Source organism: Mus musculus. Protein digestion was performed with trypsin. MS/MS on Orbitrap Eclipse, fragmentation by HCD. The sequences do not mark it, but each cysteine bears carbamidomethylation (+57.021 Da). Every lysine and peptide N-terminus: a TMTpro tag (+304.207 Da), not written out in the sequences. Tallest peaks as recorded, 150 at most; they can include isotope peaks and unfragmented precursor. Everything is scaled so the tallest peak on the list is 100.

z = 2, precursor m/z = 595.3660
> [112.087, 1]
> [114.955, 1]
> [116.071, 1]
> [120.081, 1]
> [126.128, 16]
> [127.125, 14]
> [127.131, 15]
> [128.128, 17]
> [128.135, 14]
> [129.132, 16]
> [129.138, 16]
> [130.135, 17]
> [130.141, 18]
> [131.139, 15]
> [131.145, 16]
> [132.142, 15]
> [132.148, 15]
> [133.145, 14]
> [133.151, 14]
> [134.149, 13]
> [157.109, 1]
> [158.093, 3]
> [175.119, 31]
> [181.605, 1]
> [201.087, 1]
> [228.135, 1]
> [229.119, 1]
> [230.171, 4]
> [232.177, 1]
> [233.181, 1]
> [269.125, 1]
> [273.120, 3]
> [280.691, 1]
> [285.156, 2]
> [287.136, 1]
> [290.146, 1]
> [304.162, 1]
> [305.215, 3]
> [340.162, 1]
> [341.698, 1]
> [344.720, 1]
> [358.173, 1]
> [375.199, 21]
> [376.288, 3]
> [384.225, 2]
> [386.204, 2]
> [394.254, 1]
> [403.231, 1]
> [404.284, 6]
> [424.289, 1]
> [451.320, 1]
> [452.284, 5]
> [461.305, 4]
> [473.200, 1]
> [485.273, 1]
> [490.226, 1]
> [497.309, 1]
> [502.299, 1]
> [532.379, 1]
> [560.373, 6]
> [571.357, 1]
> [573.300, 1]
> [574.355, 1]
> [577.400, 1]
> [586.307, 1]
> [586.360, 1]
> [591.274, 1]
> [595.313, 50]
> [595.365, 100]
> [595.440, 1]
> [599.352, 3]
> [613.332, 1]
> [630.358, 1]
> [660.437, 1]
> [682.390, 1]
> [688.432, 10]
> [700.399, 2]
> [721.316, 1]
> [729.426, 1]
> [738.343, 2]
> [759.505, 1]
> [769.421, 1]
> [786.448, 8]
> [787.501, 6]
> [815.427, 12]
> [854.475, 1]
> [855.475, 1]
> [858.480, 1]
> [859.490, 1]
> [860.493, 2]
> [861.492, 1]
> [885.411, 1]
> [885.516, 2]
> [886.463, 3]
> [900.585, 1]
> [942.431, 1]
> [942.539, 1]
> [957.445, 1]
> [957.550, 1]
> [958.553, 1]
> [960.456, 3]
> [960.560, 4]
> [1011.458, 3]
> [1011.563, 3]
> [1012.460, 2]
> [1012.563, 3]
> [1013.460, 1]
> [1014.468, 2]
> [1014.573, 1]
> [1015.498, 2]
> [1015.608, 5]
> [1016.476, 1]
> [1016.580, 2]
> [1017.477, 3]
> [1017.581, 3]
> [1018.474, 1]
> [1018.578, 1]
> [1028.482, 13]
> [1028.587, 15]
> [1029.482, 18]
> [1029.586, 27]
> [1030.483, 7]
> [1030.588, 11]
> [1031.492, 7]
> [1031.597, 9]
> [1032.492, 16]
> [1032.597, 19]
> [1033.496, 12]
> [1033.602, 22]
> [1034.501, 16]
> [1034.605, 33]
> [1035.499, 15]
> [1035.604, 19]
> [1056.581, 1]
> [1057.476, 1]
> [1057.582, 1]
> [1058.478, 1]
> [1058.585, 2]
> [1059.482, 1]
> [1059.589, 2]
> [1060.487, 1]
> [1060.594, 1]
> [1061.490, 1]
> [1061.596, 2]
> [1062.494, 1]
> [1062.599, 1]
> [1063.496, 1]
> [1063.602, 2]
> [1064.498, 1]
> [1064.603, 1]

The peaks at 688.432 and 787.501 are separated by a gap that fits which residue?
The gap is 99.069, which matches valine (V), residue mass 99.068.

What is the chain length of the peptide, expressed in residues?
The peptide is 8 residues long.

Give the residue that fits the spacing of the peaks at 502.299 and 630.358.
The spacing comes out at 128.059. That corresponds to glutamine (Q), residue mass 128.059.

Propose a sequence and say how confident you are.
VGVQVLDR - secure, 99%

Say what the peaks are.
595.365 [p^2+], 175.119 [y1], 130.141 [reporter ion], 128.128 [reporter ion], 130.135 [reporter ion], 131.145 [reporter ion], 129.132 [reporter ion], 129.138 [reporter ion], 126.128 [reporter ion], 131.139 [reporter ion], 132.142 [reporter ion], 127.131 [reporter ion], 132.148 [reporter ion], 127.125 [reporter ion], 133.151 [reporter ion], 133.145 [reporter ion], 128.135 [reporter ion], 134.149 [reporter ion], 688.432 [b4], 786.448 [y7], 787.501 [b5], 560.373 [b3], 404.284 [b1], 1015.608 [b7], 461.305 [b2], 305.215 [cleaved tag], 376.288 [a1], 273.120 [y2-NH3], 158.093 [y1-NH3], 386.204 [y3-NH3], 285.156 [int. GVQ], 384.225 [int. GVQV], 630.358 [y5], 900.585 [b6], 502.299 [y4], 532.379 [a3], 290.146 [y2], 112.087 [imm R-NH3], 729.426 [y6], 403.231 [y3], 759.505 [a5], 586.360 [p-H2O^2+], 485.273 [y4-NH3], 769.421 [y7-NH3], 660.437 [a4], 157.109 [y1-H2O], 613.332 [y5-NH3]

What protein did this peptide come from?
Protein O-glucosyltransferase 2 (Poglut2, Q9JHP7), residues 85 to 92.